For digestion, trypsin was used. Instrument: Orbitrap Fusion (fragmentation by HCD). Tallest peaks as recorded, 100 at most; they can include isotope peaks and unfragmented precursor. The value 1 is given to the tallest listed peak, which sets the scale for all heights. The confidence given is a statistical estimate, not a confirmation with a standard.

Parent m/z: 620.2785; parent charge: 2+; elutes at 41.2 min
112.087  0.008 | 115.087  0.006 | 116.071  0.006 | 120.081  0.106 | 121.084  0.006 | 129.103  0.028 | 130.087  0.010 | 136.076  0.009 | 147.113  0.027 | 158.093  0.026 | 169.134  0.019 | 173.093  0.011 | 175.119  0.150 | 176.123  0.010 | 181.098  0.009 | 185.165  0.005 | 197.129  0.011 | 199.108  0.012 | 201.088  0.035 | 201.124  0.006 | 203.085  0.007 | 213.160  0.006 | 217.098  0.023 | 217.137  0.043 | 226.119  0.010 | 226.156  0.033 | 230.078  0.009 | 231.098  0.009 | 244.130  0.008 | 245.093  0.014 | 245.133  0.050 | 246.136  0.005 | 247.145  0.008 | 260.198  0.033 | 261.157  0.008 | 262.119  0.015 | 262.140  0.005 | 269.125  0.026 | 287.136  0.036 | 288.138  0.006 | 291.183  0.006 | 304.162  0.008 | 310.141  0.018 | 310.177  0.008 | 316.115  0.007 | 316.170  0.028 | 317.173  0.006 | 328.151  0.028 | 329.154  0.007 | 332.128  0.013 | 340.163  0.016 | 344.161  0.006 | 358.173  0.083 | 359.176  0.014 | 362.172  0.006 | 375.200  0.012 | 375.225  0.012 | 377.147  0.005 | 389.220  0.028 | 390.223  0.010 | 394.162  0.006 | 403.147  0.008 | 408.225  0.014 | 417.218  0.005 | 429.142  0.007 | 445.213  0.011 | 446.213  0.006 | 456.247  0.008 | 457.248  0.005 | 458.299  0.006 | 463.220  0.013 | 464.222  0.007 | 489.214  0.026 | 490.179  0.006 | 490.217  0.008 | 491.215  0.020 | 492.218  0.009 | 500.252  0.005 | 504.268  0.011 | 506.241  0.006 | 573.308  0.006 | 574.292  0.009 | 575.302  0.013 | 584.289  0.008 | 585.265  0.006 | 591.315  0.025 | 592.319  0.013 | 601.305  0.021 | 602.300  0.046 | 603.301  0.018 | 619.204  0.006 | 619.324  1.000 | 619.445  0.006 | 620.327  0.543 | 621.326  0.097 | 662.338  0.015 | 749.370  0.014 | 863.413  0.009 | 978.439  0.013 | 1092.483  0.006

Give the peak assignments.
  120.081 Imm-F
  121.084 Imm-F M+1
  129.103 y1-H2O+
  130.087 y1-NH3+
  147.113 y1+
  245.093 b2-NH3+
  260.198 y2+
  262.119 b2+
  316.115 internal-AED
  375.225 y3+
  377.147 b3+
  403.147 internal-SAED
  504.268 y4+
  575.302 y5+
  662.338 y6+
  749.370 y7+
  863.413 y8+
  978.439 y9+
  1092.483 y10+

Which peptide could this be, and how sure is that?
1. FNDNSSAEDIK	99%

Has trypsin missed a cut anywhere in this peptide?
No missed sites.

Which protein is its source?
S1 RNA binding domain protein (HMPREF0397_0177, D5RAE2), residues 237 to 247.